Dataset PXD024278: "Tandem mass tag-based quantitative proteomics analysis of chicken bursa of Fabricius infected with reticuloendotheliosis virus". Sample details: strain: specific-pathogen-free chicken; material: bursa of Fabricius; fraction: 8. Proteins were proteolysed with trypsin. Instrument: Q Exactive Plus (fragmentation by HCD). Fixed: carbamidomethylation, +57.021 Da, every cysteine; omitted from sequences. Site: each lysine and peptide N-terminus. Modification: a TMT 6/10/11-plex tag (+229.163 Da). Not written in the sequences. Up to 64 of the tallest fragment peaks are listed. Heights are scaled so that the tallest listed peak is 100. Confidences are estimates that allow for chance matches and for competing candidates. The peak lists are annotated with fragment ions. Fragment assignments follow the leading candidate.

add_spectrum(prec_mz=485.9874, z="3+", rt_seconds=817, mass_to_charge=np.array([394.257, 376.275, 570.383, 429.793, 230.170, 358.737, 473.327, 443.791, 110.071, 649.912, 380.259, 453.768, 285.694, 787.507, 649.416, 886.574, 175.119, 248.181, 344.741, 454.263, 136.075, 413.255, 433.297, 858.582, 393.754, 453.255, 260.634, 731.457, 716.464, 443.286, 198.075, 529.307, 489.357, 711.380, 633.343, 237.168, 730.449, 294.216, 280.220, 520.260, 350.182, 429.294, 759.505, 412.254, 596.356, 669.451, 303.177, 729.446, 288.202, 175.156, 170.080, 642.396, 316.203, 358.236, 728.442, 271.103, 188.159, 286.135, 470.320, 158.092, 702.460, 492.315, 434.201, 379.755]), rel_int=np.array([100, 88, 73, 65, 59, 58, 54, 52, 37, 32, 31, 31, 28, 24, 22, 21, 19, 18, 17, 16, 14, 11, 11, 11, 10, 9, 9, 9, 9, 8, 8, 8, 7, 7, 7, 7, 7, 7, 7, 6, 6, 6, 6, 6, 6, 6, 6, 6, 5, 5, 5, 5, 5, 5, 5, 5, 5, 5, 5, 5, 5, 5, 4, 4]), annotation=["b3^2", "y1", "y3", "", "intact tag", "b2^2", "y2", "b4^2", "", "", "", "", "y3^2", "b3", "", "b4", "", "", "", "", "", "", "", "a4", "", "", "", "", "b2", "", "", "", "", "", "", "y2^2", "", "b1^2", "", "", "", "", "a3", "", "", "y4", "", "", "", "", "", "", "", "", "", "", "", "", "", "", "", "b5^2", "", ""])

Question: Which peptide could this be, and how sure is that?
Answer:
- KEAVPPK - confident, 99%